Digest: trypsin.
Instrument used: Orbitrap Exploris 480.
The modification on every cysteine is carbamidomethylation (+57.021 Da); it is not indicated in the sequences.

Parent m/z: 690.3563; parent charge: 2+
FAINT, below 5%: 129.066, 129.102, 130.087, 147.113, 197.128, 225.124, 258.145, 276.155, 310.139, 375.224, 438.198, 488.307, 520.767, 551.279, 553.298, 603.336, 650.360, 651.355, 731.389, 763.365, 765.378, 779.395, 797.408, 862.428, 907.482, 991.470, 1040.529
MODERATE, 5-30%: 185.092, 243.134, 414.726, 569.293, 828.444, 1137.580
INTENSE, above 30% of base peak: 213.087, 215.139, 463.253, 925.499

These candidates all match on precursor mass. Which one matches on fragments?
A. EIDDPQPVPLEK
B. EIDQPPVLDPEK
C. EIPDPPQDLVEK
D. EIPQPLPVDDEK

C fits best. Matched b and y ions stand at 6 for A, 6 for B, 15 for C and 7 for D.

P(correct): 99%
Identified fragments:
463.253  y8(2+)
925.499  y8
213.087  internal PD
215.139  a2
828.444  y7
569.293  y10(2+)
185.092  internal PD-CO
1137.580  y10
414.726  y7(2+)
243.134  b2
1040.529  y9
147.113  y1
438.198  internal DPPQ
276.155  y2
258.145  y2-H2O
488.307  y4
731.389  y6
129.102  y1-H2O
551.279  internal PPQDL
907.482  y8-H2O
520.767  y9(2+)
603.336  y5
225.124  b2-H2O
130.087  y1-NH3
310.139  internal PDP
375.224  y3
553.298  internal PQDLV